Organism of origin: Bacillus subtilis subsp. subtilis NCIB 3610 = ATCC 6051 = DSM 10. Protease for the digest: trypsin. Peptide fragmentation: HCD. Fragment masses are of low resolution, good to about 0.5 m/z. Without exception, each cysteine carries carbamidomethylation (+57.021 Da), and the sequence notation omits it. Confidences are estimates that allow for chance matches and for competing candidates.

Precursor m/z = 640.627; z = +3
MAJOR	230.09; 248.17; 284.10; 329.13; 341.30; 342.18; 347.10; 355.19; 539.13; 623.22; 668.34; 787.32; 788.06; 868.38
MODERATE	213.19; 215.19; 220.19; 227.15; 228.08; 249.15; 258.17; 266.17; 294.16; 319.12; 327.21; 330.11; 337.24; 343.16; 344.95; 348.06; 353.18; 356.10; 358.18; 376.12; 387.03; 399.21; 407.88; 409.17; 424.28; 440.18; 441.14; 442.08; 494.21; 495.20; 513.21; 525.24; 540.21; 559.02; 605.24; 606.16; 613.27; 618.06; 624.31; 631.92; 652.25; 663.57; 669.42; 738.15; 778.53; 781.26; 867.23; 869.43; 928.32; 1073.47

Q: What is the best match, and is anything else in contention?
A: CSVPEDCGFSIEVVGHK
Probability correct: 0.99
Other possibilities: none close

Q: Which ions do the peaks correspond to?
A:
y2	284.10
y14²⁺	787.32
y3	341.30
y8	868.38
y5	539.13
y6	668.34
b3	347.10
y4	440.18
y8 M+1	869.43
y7 or b14-H2O²⁺	781.26
y6 M+1	669.42
y5 M+1	540.21
a3	319.12

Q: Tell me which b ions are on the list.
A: b3.

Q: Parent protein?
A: Glucose-6-phosphate 3-dehydrogenase (ntdC, O07564), residues 239 to 255.